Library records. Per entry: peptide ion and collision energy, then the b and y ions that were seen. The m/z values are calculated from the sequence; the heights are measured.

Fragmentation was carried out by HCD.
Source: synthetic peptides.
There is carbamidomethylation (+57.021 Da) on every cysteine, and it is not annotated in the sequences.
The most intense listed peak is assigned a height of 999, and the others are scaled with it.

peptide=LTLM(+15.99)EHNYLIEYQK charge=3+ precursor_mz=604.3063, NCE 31
-----
mz[147.11] = 207 y1
mz[215.14] = 308 b2
mz[275.17] = 109 y2
mz[428.21] = 42 b7(2+)
mz[438.23] = 197 y3
mz[509.74] = 86 b8(2+)
mz[566.28] = 59 b9(2+)
mz[567.28] = 253 y4
mz[604.31] = 999 y9(2+)
mz[668.83] = 62 y10(2+)
mz[680.36] = 285 y5
mz[741.36] = 33 b6
mz[742.35] = 261 y11(2+)
mz[793.45] = 127 y6
mz[798.89] = 575 y12(2+)
mz[849.41] = 513 y13(2+)
mz[855.40] = 56 b7
mz[956.51] = 76 y7
mz[1018.47] = 67 b8
mz[1070.55] = 83 y8
mz[1131.55] = 51 b9
mz[1207.61] = 26 y9
mz[1336.65] = 35 y10
-----

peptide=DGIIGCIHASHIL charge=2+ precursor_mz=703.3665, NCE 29
-----
mz[132.10] = 50 y1
mz[173.06] = 51 b2
mz[245.19] = 125 y2
mz[286.14] = 999 b3
mz[382.24] = 60 y3
mz[399.22] = 101 b4
mz[456.25] = 37 b5
mz[469.28] = 86 y4
mz[475.75] = 31 y8(2+)
mz[504.26] = 223 y9(2+)
mz[540.31] = 129 y5
mz[560.80] = 479 y10(2+)
mz[581.28] = 556 b11(2+)
mz[616.28] = 50 b6
mz[617.34] = 59 y11(2+)
mz[637.82] = 236 b12(2+)
mz[645.85] = 123 y12(2+)
mz[677.37] = 238 y6
mz[729.36] = 21 b7
mz[790.46] = 93 y7
mz[866.42] = 74 b8
mz[937.46] = 44 b9
mz[950.49] = 115 y8
mz[1007.51] = 624 y9
mz[1024.49] = 71 b10
mz[1120.59] = 292 y10
mz[1161.55] = 104 b11
-----

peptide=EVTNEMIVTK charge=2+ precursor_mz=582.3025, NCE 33
-----
mz[147.11] = 331 y1
mz[229.12] = 337 b2
mz[248.16] = 854 y2
mz[330.17] = 21 b3
mz[347.23] = 786 y3
mz[417.72] = 13 y7(2+)
mz[444.21] = 12 b4
mz[460.31] = 447 y4
mz[468.25] = 36 y8(2+)
mz[573.25] = 42 b5
mz[591.35] = 541 y5
mz[720.40] = 484 y6
mz[834.44] = 496 y7
mz[935.49] = 999 y8
-----

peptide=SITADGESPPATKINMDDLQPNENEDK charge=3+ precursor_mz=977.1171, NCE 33
-----
mz[147.11] = 54 y1
mz[201.12] = 290 b2
mz[262.14] = 96 y2
mz[302.17] = 189 b3
mz[505.23] = 112 y4
mz[545.26] = 31 b6
mz[634.27] = 71 y5
mz[748.31] = 52 y6
mz[845.36] = 999 y7
mz[973.42] = 49 y8
mz[1036.48] = 46 y18(2+)
mz[1085.01] = 354 y19(2+)
mz[1086.51] = 122 y9
mz[1128.53] = 76 y20(2+)
mz[1201.53] = 67 y10
mz[1221.56] = 40 y22(2+)
mz[1279.07] = 41 y23(2+)
mz[1447.60] = 38 y12
mz[1561.64] = 56 y13
-----

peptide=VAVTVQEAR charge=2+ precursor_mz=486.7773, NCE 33
-----
mz[171.11] = 723 b2
mz[175.12] = 82 y1
mz[246.16] = 173 y2
mz[252.13] = 9 y4(2+)
mz[270.18] = 91 b3
mz[301.67] = 45 y5(2+)
mz[352.19] = 27 y6(2+)
mz[371.23] = 60 b4
mz[375.20] = 96 y3
mz[401.72] = 27 y7(2+)
mz[437.24] = 1 y8(2+)
mz[470.30] = 5 b5
mz[503.26] = 397 y4
mz[602.33] = 449 y5
mz[703.37] = 999 y6
mz[802.44] = 533 y7
mz[873.48] = 231 y8
-----

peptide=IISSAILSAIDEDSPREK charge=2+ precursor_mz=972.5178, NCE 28
-----
mz[227.18] = 223 b2
mz[314.21] = 84 b3
mz[401.24] = 23 b4
mz[472.28] = 739 b5
mz[529.31] = 231 y4
mz[585.36] = 643 b6
mz[616.34] = 556 y5
mz[680.34] = 34 y12(2+)
mz[698.44] = 202 b7
mz[731.37] = 150 y6
mz[736.88] = 93 y13(2+)
mz[772.40] = 40 y14(2+)
mz[785.48] = 43 b8
mz[815.92] = 132 y15(2+)
mz[856.51] = 107 b9
mz[859.43] = 658 y16(2+)
mz[860.41] = 369 y7
mz[915.98] = 88 y17(2+)
mz[969.60] = 72 b10
mz[975.44] = 521 y8
mz[1088.52] = 491 y9
mz[1159.56] = 517 y10
mz[1246.59] = 999 y11
mz[1328.69] = 73 b13
mz[1359.68] = 792 y12
mz[1472.76] = 262 y13
mz[1543.80] = 77 y14
mz[1717.86] = 38 y16
-----

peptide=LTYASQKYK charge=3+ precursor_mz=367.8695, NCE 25
-----
mz[147.11] = 133 y1
mz[215.14] = 261 b2
mz[219.64] = 3 y3(2+)
mz[283.67] = 5 y4(2+)
mz[310.18] = 144 y2
mz[327.18] = 102 y5(2+)
mz[362.70] = 279 y6(2+)
mz[378.20] = 6 b3
mz[438.27] = 111 y3
mz[444.23] = 999 y7(2+)
mz[449.24] = 9 b4
mz[478.25] = 11 b8(2+)
mz[494.76] = 952 y8(2+)
mz[536.27] = 1 b5
mz[566.33] = 70 y4
mz[653.36] = 559 y5
mz[664.33] = 1 b6
mz[724.40] = 941 y6
mz[887.46] = 46 y7
-----

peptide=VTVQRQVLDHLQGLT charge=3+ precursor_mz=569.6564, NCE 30
-----
mz[120.07] = 460 y1
mz[201.12] = 136 b2
mz[233.15] = 26 y2
mz[292.68] = 5 b5(2+)
mz[356.71] = 27 b6(2+)
mz[406.24] = 17 b7(2+)
mz[418.23] = 17 y4
mz[520.30] = 14 b9(2+)
mz[531.31] = 20 y5
mz[584.35] = 11 b5
mz[588.83] = 363 b10(2+)
mz[640.36] = 7 y11(2+)
mz[645.37] = 172 b11(2+)
mz[668.37] = 12 y6
mz[704.39] = 31 y12(2+)
mz[709.40] = 263 b12(2+)
mz[712.41] = 40 b6
mz[737.91] = 999 b13(2+)
mz[753.92] = 129 y13(2+)
mz[783.40] = 14 y7
mz[794.45] = 153 b14(2+)
mz[804.45] = 95 y14(2+)
mz[811.48] = 40 b7
mz[896.48] = 22 y8
mz[924.56] = 35 b8
mz[1039.59] = 99 b9
mz[1176.65] = 23 b10
mz[1289.73] = 10 b11
-----

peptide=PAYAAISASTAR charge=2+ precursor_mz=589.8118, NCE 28
-----
mz[169.10] = 988 b2
mz[175.12] = 61 y1
mz[246.16] = 21 y2
mz[332.16] = 702 b3
mz[347.20] = 43 y3
mz[353.20] = 4 y7(2+)
mz[388.72] = 6 y8(2+)
mz[403.20] = 503 b4
mz[434.24] = 120 y4
mz[474.23] = 604 b5
mz[505.27] = 218 y5
mz[505.77] = 34 y10(2+)
mz[587.32] = 178 b6
mz[592.30] = 999 y6
mz[674.35] = 39 b7
mz[705.39] = 703 y7
mz[745.39] = 8 b8
mz[776.43] = 784 y8
mz[832.42] = 7 b9
mz[847.46] = 617 y9
mz[1010.53] = 653 y10
mz[1081.56] = 238 y11
-----

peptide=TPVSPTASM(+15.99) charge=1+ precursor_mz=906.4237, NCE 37
-----
mz[166.05] = 642 y1
mz[199.11] = 940 b2
mz[253.09] = 999 y2
mz[298.18] = 514 b3
mz[324.12] = 395 y3
mz[385.21] = 675 b4
mz[425.17] = 205 y4
mz[482.26] = 95 b5
mz[522.22] = 930 y5
mz[583.31] = 92 b6
mz[609.25] = 212 y6
mz[654.35] = 49 b7
mz[741.38] = 45 b8
mz[805.38] = 39 y8
-----

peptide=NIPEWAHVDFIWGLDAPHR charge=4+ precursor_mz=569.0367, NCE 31
-----
mz[175.12] = 130 y1
mz[205.12] = 103 y3(2+)
mz[228.13] = 314 b2
mz[240.64] = 54 y4(2+)
mz[298.15] = 16 y5(2+)
mz[312.18] = 19 y2
mz[354.69] = 73 y6(2+)
mz[383.20] = 88 y7(2+)
mz[409.23] = 442 y3
mz[476.24] = 229 y8(2+)
mz[480.27] = 538 y4
mz[595.29] = 552 y5
mz[682.67] = 76 y17(3+)
mz[708.38] = 244 y6
mz[765.40] = 999 y7
mz[781.90] = 55 y13(2+)
mz[910.46] = 28 y15(2+)
mz[951.48] = 650 y8
-----